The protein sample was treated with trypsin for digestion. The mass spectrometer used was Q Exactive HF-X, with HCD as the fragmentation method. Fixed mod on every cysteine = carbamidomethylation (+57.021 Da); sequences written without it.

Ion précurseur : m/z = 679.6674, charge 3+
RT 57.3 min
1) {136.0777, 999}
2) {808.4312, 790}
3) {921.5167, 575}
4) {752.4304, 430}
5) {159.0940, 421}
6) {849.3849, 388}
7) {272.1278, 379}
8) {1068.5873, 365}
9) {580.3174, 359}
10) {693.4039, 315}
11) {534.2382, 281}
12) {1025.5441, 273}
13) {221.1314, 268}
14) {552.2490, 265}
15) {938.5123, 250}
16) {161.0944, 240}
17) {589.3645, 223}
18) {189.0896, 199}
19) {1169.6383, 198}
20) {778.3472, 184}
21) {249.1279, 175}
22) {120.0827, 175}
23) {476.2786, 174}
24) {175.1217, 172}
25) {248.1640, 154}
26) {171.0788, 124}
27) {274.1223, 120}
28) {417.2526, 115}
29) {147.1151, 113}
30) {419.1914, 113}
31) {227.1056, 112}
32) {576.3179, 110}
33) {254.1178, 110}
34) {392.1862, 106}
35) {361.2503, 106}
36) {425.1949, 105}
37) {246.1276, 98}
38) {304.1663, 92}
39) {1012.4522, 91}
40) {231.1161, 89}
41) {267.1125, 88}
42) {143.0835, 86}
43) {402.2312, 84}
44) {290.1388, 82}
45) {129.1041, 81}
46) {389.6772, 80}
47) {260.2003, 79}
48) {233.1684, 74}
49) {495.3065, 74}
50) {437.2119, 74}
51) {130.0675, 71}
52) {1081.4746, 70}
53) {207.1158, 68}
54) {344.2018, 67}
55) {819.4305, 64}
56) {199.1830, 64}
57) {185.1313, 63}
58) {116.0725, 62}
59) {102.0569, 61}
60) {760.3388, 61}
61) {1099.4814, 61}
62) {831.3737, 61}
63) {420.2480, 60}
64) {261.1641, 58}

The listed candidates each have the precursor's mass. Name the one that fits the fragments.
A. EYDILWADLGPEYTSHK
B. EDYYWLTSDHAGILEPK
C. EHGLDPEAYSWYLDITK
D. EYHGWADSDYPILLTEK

Choice C (EHGLDPEAYSWYLDITK). Ion matches (b and y): 1 for A, 1 for B, 16 for C and 1 for D.

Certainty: 99%
Peak assignments: 102.06 (a1), 116.07 (y2-17^2), 129.10 (y1-18), 136.08 (Y immonium), 147.12 (y1), 159.09 (W immonium), 227.11 (int PE), 246.13 (int SW-28), 248.16 (y2), 267.11 (b2), 274.12 (int SW), 361.25 (y3), 389.68 (b7^2), 392.19 (int YLD), 425.19 (b8^2), 476.28 (y4), 534.24 (b5-18), 552.25 (b5), 589.36 (y5), 752.43 (y6), 760.34 (b7-18), 778.35 (b7), 831.37 (b8-18), 849.38 (b8), 938.51 (y7), 1012.45 (b9), 1025.54 (y8), 1081.47 (b10-18), 1099.48 (b10)
Looks chimeric with: TSTFLDIYIER (2+), giving 175.12 (y1), 189.09 (b2), 290.14 (b3), 304.17 (y2), 417.25 (y3), 437.21 (b4), 580.32 (y4), 693.40 (y5), 808.43 (y6), 921.52 (y7), 1068.59 (y8), 1169.64 (y9)